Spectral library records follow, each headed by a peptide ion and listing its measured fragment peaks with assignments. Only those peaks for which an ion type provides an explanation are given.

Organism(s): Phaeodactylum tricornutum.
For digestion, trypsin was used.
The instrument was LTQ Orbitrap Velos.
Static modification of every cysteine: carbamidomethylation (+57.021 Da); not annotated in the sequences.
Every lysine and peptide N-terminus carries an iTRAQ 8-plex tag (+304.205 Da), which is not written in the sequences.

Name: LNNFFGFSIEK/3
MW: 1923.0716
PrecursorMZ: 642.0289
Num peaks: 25
173.128 177 internal-SI-CO
177.102 119 internal-FG-CO
201.123 96 internal-SI
205.098 82 internal-FG
274.118 74 internal-GFS-H2O
292.128 65 internal-GFS
305.210 305 intact tag
418.293 326 b1
451.315 894 y1
532.335 253 b2
562.345 186 y2-H2O
580.357 999 y2
646.379 968 b3
693.441 285 y3
765.453 185 a4
780.475 312 y4
793.448 717 b4
927.542 68 y5
940.515 280 b5
984.566 219 y6
997.539 533 b6
1131.636 69 y7
1144.596 94 b7
1213.617 200 b8-H2O
1231.634 112 b8
Probability correct: 0.99

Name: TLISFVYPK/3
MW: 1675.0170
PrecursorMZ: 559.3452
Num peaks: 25
136.076 660 immonium Y
207.112 25 internal-SF-CO
235.107 39 internal-SF
274.688 524 y2++
305.210 57 intact tag
356.218 72 y3++
406.258 112 b1
451.316 368 y1
491.347 32 a2
501.334 37 b2-H2O
519.341 284 b2
530.356 16 y2-H2O
548.368 999 y2
604.432 35 a3
632.426 230 b3
701.447 390 b4-H2O
711.429 166 y3
719.458 301 b4
810.504 36 y4
838.531 80 a5
848.514 210 b5-H2O
866.526 400 b5
937.594 35 a6
965.595 288 b6
1128.654 22 b7
Probability correct: 0.99